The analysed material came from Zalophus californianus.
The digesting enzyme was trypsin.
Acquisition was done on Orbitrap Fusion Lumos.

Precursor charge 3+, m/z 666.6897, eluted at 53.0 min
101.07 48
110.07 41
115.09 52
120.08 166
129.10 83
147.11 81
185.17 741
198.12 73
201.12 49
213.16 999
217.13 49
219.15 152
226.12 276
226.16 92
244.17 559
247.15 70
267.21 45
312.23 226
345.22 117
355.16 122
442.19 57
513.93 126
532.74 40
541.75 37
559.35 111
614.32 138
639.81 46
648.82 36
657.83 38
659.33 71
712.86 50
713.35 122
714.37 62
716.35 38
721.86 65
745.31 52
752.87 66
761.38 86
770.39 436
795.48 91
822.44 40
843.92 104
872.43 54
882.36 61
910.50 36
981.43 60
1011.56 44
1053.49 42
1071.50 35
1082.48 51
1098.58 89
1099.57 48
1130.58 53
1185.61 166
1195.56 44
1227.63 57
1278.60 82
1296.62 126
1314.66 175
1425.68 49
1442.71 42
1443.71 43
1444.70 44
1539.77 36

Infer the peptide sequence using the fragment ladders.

The precursor ion (m/z 666.6897, charge 3+) has a neutral mass of 1997.047 Da.

y series, reading in from the C-terminus, initial value water plus a proton (19.018):
y1 147.11: +128.09 = K
y2 244.17: +97.06 = P
y3 345.22: +101.05 = T
y5 559.35: +214.13 = a gap (could be L/I + T, in either order)
y7 795.48: +236.13 = a gap (could be H + V, in either order)
y8 910.50: +115.02 = D
y9 1011.56: +101.06 = T
y10 1098.58: +87.02 = S
y11 1185.61: +87.03 = S
y12 1314.66: +129.05 = E
y13 1442.71: +128.05 = Q
y14 1539.77: +97.06 = P
Interval from the last y ion to the full peptide (MH+): 458.28 = a stretch of undetermined residues

b ladder, starting at 1.007 for a proton, read from the N-terminus:
b2 213.16: +212.15 = a gap (could be L/I + V, in either order)
b3 312.23: +99.07 = V

b 312.23 plus y 1539.77 differs from the neutral mass plus two protons by 147.06 = F

That gives <212.15>VFPQESSTD<236.13><214.13>TPK; these steps do not settle the rest.

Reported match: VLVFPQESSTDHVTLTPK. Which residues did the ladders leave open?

VL weighs 212.152, for the gap of 212.15.
HV weighs 236.127, for the gap of 236.13.
TL weighs 214.132, for the gap of 214.13.
The peptide's calculated mass is 1997.047 Da.

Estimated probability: 99%
Fragment annotation: 101.07 = imm. Q | 110.07 = imm. H | 120.08 = imm. F | 129.10 = y1-18 | 147.11 = y1 | 185.17 = a2 | 198.12 = internal-PQ-28 | 201.12 = internal-VT | 213.16 = b2 | 219.15 = internal-VF-28 | 226.12 = internal-PQ | 226.16 = y2-18 | 244.17 = y2 | 247.15 = internal-VF | 312.23 = b3 | 345.22 = y3 | 355.16 = internal-PQE | 442.19 = internal-PQES | 559.35 = y5 | 648.82 = y12-18^2 | 657.83 = y12^2 | 712.86 = y13-18^2 | 713.35 = y13-17^2 | 721.86 = y13^2 | 761.38 = y14-18^2 | 770.39 = y14^2 | 795.48 = y7 | 843.92 = y15^2 | 910.50 = y8 | 1011.56 = y9 | 1098.58 = y10 | 1185.61 = y11 | 1314.66 = y12 | 1425.68 = y13-17 | 1442.71 = y13 | 1443.71 = y13+i | 1444.70 = y13+2i | 1539.77 = y14